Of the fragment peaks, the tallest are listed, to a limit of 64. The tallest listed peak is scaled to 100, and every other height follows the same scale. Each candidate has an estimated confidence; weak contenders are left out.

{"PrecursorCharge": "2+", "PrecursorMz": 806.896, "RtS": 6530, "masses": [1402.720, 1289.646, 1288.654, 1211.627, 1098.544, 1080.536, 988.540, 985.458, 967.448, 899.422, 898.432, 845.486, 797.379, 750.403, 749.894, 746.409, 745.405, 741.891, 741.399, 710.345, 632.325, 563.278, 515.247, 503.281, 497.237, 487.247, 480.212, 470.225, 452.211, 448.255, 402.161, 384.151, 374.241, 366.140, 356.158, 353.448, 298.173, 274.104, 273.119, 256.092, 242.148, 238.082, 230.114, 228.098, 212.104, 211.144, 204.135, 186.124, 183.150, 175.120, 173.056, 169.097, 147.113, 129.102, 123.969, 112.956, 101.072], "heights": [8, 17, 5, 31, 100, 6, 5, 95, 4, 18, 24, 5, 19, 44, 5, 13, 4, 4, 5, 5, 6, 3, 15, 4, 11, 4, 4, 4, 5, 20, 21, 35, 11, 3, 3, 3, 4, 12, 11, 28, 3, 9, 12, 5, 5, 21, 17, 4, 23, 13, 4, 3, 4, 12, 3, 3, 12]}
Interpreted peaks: none made
Call: unassigned
Observed mass: 1611.777 Da

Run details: Digestion of the proteins employed trypsin. The experiment used Q Exactive as its mass spectrometer.